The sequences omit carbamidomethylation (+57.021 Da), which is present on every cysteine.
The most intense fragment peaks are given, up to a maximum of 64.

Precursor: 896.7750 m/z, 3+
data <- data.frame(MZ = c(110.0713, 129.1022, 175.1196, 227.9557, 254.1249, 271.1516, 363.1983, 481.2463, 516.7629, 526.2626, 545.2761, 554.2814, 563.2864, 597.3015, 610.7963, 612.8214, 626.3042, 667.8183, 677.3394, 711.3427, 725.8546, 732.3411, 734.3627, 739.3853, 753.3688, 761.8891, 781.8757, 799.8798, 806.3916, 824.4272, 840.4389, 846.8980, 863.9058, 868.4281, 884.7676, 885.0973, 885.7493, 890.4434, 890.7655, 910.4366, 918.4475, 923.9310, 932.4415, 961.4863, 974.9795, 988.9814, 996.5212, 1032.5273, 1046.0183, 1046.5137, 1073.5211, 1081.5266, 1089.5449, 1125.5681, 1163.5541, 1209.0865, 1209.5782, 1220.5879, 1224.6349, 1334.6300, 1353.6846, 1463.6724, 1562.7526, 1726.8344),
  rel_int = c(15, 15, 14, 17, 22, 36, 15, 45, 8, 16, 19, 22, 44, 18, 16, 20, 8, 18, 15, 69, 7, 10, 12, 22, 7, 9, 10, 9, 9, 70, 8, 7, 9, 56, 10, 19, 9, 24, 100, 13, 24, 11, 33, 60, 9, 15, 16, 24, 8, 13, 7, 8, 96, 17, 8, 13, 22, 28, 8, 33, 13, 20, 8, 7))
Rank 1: NRPGNSLEKEVENMGAHLNAYSTR with an M+1 precursor 99%
Modified residues: none
Chemical formula: C111H179N37O39S
Backbone bonds with an ion: 18 of 23
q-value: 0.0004
Source protein: Cytochrome b-c1 complex subunit 1, mitochondrial (LOC101719627, G5AVL7)
Species: Heterocephalus glaber
Measured neutral mass: 2687.303 Da (M+1 peak)
Order not fixed by the main ion series: N1-R2, P3-S6, S22-T23
Fragment annotation: 110.0713 [immonium H]; 175.1196 [y1]; 254.1249 [b2-NH3]; 271.1516 [b2]; 363.1983 [y3]; 481.2463 [y8++]; 516.7629 [y9++]; 526.2626 [y4]; 545.2761 [y10++]; 554.2814 [b10-H2O++]; 563.2864 [b10++]; 597.3015 [y5]; 610.7963 [y11++]; 612.8214 [b11++]; 626.3042 [b6]; 667.8183 [y12++]; 677.3394 [b12++]; 711.3427 [y6]; 725.8546 [b13-NH3++]; 732.3411 [y13++]; 734.3627 [b13++]; 739.3853 [b7]; 781.8757 [y14++]; 799.8798 [b14++]; 806.3916 [y22+++]; 824.4272 [y7]; 840.4389 [a8]; 863.9058 [b16++]; 868.4281 [b8]; 890.4434 [parent-H2O+++]; 890.7655 [parent-NH3+++]; 910.4366 [y16++]; 923.9310 [b17-NH3++]; 932.4415 [b17++]; 961.4863 [y8]; 988.9814 [b18++]; 996.5212 [b9]; 1032.5273 [y9]; 1046.0183 [b19++]; 1046.5137 [b19++ isotope]; 1081.5266 [b20++]; 1089.5449 [y10]; 1125.5681 [b10]; 1209.0865 [y22++]; 1209.5782 [y22++ isotope]; 1220.5879 [y11]; 1224.6349 [b11]; 1334.6300 [y12]; 1353.6846 [b12]; 1463.6724 [y13]; 1562.7526 [y14]; 1726.8344 [b16]

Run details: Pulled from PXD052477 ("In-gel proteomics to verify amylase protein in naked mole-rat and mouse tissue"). The study covers Mus musculus and Heterocephalus glaber. Sample conditions: extract: in-gel tryptic digest. Protein cleavage by trypsin. Acquired on Orbitrap Exploris 480 with HCD.